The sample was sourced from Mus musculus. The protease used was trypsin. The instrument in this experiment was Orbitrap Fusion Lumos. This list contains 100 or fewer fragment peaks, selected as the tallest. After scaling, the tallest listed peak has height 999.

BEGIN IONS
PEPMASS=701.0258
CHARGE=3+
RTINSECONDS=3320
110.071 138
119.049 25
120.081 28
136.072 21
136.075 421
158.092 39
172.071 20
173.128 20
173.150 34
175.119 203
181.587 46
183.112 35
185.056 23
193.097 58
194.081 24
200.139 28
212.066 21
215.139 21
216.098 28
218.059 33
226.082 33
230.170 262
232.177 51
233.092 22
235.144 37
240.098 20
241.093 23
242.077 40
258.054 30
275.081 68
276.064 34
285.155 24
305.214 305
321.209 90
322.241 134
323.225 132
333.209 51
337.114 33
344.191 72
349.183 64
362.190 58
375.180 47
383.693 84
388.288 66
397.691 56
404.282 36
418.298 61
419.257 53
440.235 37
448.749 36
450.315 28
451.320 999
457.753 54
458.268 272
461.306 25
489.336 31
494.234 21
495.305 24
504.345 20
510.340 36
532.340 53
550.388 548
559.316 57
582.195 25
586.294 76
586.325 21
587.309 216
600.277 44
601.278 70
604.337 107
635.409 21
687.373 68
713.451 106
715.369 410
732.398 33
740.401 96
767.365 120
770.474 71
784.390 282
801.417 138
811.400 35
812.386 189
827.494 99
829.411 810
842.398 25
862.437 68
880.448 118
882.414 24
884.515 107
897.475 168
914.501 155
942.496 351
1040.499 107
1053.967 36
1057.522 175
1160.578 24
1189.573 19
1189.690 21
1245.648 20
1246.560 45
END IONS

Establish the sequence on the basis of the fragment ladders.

The precursor at m/z 701.0258 with charge 3+ has a neutral mass of 2100.056 Da.

y-ion ladder, read starting at the C-terminus, from H2O plus a proton (19.018):
y1 451.320: +432.302 = K(+304.21)
y2 550.388: +99.068 = V
y3 713.451: +163.063 = Y
y4 770.474: +57.023 = G
y5 827.494: +57.020 = G
y6 884.515: +57.021 = G
Last y ion to MH+: 1216.55 = a gap that this step does not resolve

The b-ion series, read from the N-terminus, with a start of 1.007 (one proton):
b1 458.268: +457.261 = H(+15.99) with the terminal +304.21
b2 587.309: +129.041 = E
b3 715.369: +128.060 = Q
b4 829.411: +114.042 = N
b5 942.496: +113.085 = L/I
b6 1057.522: +115.026 = D

Across the two ladders, b 1057.522 to the complement of y 884.515: 160.03 = C(+57.02)

Peptide: [+304.2071]-H[+15.9949]EQNIDC[+57.0215]GGGYVK[+304.2071] | calculated mass: 2100.056 Da. Telling L from I takes more than these masses.

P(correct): 0.90
Fragment assignments: 110.071 imm. H; 136.075 imm. Y; 172.071 internal GGG; 218.059 internal C[+57.0215]G; 275.081 internal C[+57.0215]GG; 276.064 internal DC[+57.0215]; 285.155 b2-H2O²⁺; 305.214 tag ion; 349.183 b3-H2O²⁺; 451.320 y1; 458.268 b1; 550.388 y2; 559.316 a2; 587.309 b2; 600.277 b7-H2O²⁺; 687.373 a3; 713.451 y3; 715.369 b3; 770.474 y4; 801.417 a4; 811.400 b4-H2O; 812.386 b4-NH3; 827.494 y5; 829.411 b4; 884.515 y6; 914.501 a5; 942.496 b5; 1040.499 b6-NH3; 1057.522 b6